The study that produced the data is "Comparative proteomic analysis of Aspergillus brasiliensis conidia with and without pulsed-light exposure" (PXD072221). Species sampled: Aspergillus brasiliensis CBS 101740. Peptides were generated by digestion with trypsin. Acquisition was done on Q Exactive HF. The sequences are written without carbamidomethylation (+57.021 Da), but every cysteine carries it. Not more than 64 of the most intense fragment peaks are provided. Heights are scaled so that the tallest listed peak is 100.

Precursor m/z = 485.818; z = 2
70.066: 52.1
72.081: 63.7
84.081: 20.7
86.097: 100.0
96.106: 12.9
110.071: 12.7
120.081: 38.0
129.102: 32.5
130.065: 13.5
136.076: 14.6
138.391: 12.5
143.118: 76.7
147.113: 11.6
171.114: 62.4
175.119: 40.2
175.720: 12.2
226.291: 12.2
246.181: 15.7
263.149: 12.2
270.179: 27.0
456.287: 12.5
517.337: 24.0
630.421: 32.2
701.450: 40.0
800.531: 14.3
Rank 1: GLVALGTLVK 99%
Molecular formula: C45H83N11O12; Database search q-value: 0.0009; Protein: PUL domain-containing protein (ASPBRDRAFT_134434, A0A1L9U8E3); Organism: Aspergillus brasiliensis; Measured neutral mass: 969.621 Da; Order taken from the database: G1-L2, G6-L8
Annotation: 72.08 -> imm V | 84.08 -> imm K-NH3 | 86.10 -> imm L/I | 129.10 -> y1-H2O | 143.12 -> a2 | 147.11 -> y1 | 171.11 -> b2 | 246.18 -> y2 | 270.18 -> b3 | 517.34 -> y5 | 630.42 -> y6 | 701.45 -> y7 | 800.53 -> y8